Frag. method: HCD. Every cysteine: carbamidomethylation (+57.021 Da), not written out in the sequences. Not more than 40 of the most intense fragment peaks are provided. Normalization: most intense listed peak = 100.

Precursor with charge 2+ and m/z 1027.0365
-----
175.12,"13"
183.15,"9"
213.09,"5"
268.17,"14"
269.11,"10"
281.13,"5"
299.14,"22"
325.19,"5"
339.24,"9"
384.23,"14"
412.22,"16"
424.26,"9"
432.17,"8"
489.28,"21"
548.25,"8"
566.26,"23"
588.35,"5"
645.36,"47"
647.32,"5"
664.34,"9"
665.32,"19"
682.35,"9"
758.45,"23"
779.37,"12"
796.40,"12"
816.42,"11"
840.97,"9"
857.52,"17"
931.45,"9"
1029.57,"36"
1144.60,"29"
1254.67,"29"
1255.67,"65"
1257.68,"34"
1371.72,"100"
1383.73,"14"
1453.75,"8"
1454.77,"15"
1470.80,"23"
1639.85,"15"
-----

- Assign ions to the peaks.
    175.12 y1
  489.28 y4
  588.35 y5
  645.36 y6
  758.45 y7
  857.52 y8
  1029.57 y10
  1144.60 y11
  1257.68 y12
  1371.72 y13
  1470.80 y14
  840.97 y16^2
  682.35 b8
  796.40 b9
  1453.75 y14-NH3
  566.26 b7-NH3
  664.34 b8-H2O
  665.32 b8-NH3
  779.37 b9-NH3
  268.17 GPL internal
  299.14 SGGP internal
  325.19 GGPL internal
  384.23 IGVN internal
  424.26 PLVN internal

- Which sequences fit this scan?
  GNSGGPLVNLDGDVIGVNSLR [secure, 99%]

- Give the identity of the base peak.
  m/z 1371.72 is due to y13, that is, the last 13 residues (NLDGDVIGVNSLR), charge 1+.

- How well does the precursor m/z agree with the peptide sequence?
  Calculation gives m/z 1027.0373, hence an error of -0.7 ppm.